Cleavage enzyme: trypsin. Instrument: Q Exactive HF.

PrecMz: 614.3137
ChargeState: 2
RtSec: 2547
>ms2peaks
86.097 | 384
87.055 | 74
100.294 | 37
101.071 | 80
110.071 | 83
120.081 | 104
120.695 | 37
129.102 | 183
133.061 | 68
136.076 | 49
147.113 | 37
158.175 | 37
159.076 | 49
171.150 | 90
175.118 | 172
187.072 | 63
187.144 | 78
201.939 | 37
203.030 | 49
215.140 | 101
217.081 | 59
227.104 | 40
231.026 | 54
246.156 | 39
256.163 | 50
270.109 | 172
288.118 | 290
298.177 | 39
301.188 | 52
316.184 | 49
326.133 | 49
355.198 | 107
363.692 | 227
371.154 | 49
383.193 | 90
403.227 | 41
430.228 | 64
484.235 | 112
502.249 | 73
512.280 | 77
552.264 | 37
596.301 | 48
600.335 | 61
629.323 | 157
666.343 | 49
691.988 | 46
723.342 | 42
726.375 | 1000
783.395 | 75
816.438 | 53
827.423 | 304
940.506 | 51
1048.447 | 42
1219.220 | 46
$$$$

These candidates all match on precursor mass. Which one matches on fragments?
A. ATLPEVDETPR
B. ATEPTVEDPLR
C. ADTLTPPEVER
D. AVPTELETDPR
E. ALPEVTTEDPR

The answer is C. The b and y ion matches total 3 for A, 2 for B, 10 for C, 1 for D and 1 for E.

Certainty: firm
Peak labels: 86.097 -> immonium L/I, 159.076 -> a2, 175.118 -> y1, 187.072 -> b2, 187.144 -> int. TL-CO, 215.140 -> int. TL, 217.081 -> int. DT, 270.109 -> b3-H2O, 288.118 -> b3, 298.177 -> int. TLT-H2O, 316.184 -> int. TLT, 363.692 -> y6 2+, 383.193 -> b4-H2O, 403.227 -> y3, 484.235 -> b5-H2O, 502.249 -> b5, 512.280 -> y9-H2O 2+, 552.264 -> int. PPEVE, 629.323 -> y5, 726.375 -> y6, 827.423 -> y7, 940.506 -> y8